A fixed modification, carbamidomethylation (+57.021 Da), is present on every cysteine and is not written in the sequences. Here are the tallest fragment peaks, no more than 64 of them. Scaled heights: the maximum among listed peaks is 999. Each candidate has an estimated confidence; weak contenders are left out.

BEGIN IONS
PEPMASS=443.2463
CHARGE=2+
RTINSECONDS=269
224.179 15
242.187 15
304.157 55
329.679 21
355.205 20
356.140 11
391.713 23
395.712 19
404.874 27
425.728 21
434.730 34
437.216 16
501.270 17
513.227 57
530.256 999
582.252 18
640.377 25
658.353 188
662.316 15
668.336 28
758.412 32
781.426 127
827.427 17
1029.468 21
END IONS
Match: NLKPEER (prob. 0.85)
Modified residues: none
Formula: C37H64N12O13
Theoretical neutral mass: 884.4716 Da
Organism: Flavobacterium johnsoniae
Order taken from the database: N1-L2, P4-E5, E6-R7
Peak annotations: y2 (304.16) | y4 (530.26) | y5 (658.35) | y5²⁺ (329.68) | y4-NH3 (513.23) | parent-NH3²⁺ (434.73) | int LK (242.19)

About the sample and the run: The material is from Flavobacterium johnsoniae. The protease used was trypsin. The spectra were recorded on timsTOF Pro.